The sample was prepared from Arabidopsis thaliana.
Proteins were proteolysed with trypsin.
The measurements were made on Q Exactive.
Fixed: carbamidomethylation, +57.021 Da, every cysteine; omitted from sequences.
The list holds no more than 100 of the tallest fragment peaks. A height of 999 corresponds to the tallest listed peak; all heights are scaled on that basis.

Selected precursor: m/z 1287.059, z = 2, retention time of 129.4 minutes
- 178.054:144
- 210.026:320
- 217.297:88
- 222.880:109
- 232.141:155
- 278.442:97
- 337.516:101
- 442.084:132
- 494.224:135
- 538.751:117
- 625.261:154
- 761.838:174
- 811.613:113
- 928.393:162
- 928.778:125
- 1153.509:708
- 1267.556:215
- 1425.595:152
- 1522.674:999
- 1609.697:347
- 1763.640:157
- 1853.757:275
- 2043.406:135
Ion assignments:
- y2+, 232.141
- y4+, 494.224
- y5+, 625.261
- y14++, 761.838
- y8+, 928.393
- y10+, 1153.509
- y11+, 1267.556
- y13+, 1425.595
- y14+, 1522.674
- y15+, 1609.697
- y17+, 1853.757
Best match: VIDGSTFDESPGTNPQATMMMMGR
Assignment confidence: highly likely
Modified residues: none
Calculated mass: 2572.1066 Da
Matched intensity: 68%
Backbone bonds with an ion: 10 of 23
Neutral mass: 2572.103 Da
Residues the ladder does not order: V1-F7, D8-E9, G12-T13, P15-Q16, A17-M19, G23-R24